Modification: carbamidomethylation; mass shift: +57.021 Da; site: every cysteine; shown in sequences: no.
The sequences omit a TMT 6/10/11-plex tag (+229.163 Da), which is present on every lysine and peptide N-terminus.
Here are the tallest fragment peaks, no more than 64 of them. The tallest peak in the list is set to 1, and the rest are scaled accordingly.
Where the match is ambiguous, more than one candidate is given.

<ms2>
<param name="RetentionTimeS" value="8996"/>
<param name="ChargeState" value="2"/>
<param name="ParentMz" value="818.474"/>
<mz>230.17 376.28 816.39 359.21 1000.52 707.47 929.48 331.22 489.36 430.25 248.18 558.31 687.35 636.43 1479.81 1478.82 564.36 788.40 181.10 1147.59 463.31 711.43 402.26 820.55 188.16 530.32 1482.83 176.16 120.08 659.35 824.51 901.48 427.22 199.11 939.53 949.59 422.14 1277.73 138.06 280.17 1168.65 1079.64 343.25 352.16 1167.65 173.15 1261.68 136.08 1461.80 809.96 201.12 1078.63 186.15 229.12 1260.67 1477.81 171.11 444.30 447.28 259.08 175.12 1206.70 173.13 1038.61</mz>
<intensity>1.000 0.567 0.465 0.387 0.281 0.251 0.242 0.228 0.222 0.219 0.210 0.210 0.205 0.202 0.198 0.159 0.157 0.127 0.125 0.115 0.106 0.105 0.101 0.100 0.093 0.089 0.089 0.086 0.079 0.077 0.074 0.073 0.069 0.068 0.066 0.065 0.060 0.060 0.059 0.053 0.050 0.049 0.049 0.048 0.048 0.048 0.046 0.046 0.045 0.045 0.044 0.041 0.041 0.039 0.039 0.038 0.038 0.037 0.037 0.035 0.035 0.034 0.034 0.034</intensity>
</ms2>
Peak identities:
y1 376.28
y2 489.36
y3 636.43
y4 707.47
y5 820.55
y6 949.59
y7 1078.63
y8 1206.70
y9 1277.73
b1 359.21
b2 430.25
b3 558.31
b4 687.35
b5 816.39
b6 929.48
b7 1000.52
b8 1147.59
b9 1260.67
a1 331.22
a2 402.26
a3 530.32
a4 659.35
a5 788.40
a6 901.48
precursor-NH3^2 809.96
imm F 120.08
intact tag 230.17
y7+i 1079.64
b9+i 1261.68
Rank 1: EAQEEIAFLK [0.99]
Molecular formula: C69[13C]8H124N14[15N]2O22 | Monoisotopic mass: 1634.9285 Da | Intensity explained: 69% | Bonds covered: 9 of 9 | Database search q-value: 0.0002 | Source protein: Golgin subfamily B member 1 (GOLGB1, Q14789) | Location: 568-577 | Order taken from the database: none

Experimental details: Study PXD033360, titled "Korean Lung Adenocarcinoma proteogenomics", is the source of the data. The sample was prepared from Homo sapiens. Sample details: material: lung tissue; clinical group: never-smoker lung adenocarcinoma without EGFR or ALK alteration; extract: tryptic peptides, high-pH reversed-phase fraction, global proteome; fraction: 4. Digestion protease: trypsin. Run on Q Exactive, fragmented with HCD.